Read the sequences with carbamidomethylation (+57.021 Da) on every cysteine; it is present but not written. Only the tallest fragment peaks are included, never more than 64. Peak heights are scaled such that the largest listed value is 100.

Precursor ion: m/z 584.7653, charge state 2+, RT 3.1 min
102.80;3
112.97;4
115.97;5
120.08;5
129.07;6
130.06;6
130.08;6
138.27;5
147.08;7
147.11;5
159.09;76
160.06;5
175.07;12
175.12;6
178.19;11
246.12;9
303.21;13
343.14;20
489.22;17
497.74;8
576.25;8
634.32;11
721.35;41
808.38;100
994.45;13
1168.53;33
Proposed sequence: SSWSSSDEKR (almost certain)
PTMs: none
Molecular formula: C47H73N15O20
Calculated monoisotopic mass: 1167.5156 Da
Mass error: +0.4 ppm
Cleavages seen: 6 of 9
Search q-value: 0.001
Neutral mass: 1167.516 Da
Order not fixed by the main ion series: S6-E8
Labelled peaks: 147.08 [a2]; 159.09 [imm W]; 175.07 [b2]; 175.12 [y1]; 303.21 [y2]; 343.14 [b3-H2O]; 489.22 [y8-NH3(2+)]; 497.74 [y8(2+)]; 576.25 [prec-NH3(2+)]; 634.32 [y5]; 721.35 [y6]; 808.38 [y7]; 994.45 [y8]; 1168.53 [prec]

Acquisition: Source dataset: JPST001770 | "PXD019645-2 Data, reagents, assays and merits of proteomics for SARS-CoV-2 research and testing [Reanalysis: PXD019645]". The digesting enzyme was trypsin. Measured on Orbitrap Fusion Lumos.